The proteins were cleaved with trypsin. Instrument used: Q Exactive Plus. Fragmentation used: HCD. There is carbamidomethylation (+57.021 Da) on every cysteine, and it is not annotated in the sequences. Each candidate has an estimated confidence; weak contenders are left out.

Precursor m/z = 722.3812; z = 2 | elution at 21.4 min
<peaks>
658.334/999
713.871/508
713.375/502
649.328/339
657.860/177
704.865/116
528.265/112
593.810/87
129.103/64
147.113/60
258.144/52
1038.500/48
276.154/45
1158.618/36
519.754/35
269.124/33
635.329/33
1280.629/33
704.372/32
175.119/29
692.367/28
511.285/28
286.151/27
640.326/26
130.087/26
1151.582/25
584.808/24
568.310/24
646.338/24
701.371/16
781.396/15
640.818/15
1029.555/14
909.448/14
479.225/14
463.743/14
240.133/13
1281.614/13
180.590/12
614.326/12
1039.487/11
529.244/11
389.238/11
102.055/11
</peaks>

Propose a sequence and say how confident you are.
ERENLRQEIEK
Match probability: 99%

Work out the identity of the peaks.
ion	m/z
a1	102.055
y1-18	129.103
y1-17	130.087
y1	147.113
y2-18	258.144
b2-17	269.124
y2	276.154
b2	286.151
y3	389.238
b7^2+	463.743
b8-17^2+	519.754
b8^2+	528.265
b9^2+	584.808
b10-18^2+	640.326
b10-17^2+	640.818
y5	646.338
b10^2+	649.328
y10^2+	657.860
prec-18^2+	713.375
prec-17^2+	713.871
b6-17	781.396
b7-17	909.448
y8	1029.555
b8-17	1038.500
b9-17	1151.582
y9	1158.618
b10-17	1280.629

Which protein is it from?
Desmoplakin (DSP, P15924), residues 1776 to 1786.